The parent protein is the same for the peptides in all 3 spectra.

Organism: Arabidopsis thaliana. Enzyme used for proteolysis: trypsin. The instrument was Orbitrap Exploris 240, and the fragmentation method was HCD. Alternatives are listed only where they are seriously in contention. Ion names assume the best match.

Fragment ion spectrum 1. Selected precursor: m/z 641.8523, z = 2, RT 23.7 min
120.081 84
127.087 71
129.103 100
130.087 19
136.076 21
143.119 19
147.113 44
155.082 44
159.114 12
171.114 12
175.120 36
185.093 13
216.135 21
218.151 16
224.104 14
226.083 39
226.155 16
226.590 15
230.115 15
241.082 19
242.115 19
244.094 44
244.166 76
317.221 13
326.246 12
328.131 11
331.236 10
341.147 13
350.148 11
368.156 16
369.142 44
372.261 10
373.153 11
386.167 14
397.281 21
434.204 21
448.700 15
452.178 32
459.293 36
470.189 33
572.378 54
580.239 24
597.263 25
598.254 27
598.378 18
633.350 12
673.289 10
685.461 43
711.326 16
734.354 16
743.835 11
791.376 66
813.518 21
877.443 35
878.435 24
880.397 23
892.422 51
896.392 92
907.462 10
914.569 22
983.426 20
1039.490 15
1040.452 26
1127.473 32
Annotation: 147.113: y1; 244.166: y2; 372.261: y3; 459.293: y4; 572.378: y5; 685.461: y6; 813.518: y7; 914.569: y8; 241.082: b2; 369.142: b3; 470.189: b4; 711.326: b6; 129.103: y1-H2O; 130.087: y1-NH3; 226.155: y2-H2O; 452.178: b4-H2O; 580.239: b5-H2O; 341.147: a3
Interpretation: [Gln->pyro-Glu]-QEQTQILSKPK
Assignment confidence: firm, 99%

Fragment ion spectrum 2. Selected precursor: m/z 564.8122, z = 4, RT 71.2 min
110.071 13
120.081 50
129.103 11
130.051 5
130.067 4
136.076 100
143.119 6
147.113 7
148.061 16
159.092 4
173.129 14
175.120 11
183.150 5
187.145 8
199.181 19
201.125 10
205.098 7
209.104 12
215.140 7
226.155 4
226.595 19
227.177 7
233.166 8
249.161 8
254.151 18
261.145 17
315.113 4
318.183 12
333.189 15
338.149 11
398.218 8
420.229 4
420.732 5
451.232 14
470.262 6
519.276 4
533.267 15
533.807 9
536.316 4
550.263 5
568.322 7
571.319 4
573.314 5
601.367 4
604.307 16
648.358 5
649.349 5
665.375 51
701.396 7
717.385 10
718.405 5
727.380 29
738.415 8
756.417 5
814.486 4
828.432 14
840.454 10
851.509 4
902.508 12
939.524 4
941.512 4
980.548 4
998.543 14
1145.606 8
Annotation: 147.113: y1; 398.218: y3; 568.322: y5; 665.375: y6; 333.189: y6^2; 828.432: y7; 941.512: y8; 1145.606: y10; 573.314: y10^2; 420.229: y11^3; 209.104: b2; 338.149: b3; 451.232: b4; 727.380: b6; 840.454: b7; 420.732: b7^2; 998.543: b9; 129.103: y1-H2O; 648.358: y6-NH3; 756.417: y14-H2O^2; 649.349: b12-H2O^2; 187.145: TL-CO internal; 199.181: LL-CO internal; 205.098: FG internal; 215.140: TL internal; 227.177: LL internal; 318.183: LFG internal; 110.071: imm. H; 120.081: imm. F; 136.076: imm. Y
Interpretation: AHELLYLGTLFGLYPGLHNK
Assignment confidence: firm, 99%

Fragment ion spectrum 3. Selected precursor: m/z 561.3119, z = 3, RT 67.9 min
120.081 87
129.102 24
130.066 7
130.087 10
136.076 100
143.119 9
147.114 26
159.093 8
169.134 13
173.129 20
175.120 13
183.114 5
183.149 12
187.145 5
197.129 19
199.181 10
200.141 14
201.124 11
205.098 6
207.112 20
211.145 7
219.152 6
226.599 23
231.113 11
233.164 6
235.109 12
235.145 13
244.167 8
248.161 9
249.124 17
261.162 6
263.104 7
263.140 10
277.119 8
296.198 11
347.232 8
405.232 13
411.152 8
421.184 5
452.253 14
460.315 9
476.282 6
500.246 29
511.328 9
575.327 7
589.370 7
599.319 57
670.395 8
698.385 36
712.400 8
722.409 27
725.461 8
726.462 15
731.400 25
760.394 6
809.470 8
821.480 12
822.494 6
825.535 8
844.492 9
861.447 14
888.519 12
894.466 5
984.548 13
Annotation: 147.114: y1; 347.232: y3; 460.315: y4; 722.409: y6; 821.480: y7; 984.548: y8; 500.246: b4; 599.319: b5; 698.385: b6; 861.447: b7; 129.102: y1-H2O; 130.087: y1-NH3; 670.395: a6; 173.129: LS-CO internal; 183.114: LS-H2O internal; 201.124: LS internal; 235.109: FD-CO internal; 235.145: VY-CO internal; 263.104: FD internal; 263.140: VY internal; 120.081: imm. F; 136.076: imm. Y
Interpretation: RIDDVVYVFDLSIK
Assignment confidence: firm, 99%

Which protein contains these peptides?
Pentatricopeptide repeat-containing protein At5g46580, chloroplastic (At5g46580, Q9LS25).

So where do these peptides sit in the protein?
QEQTQILSKPK (79-89), RIDDVVYVFDLSIK (482-495), AHELLYLGTLFGLYPGLHNK (588-607).

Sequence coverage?
They cover 6% of the protein, 45 of its 711 residues.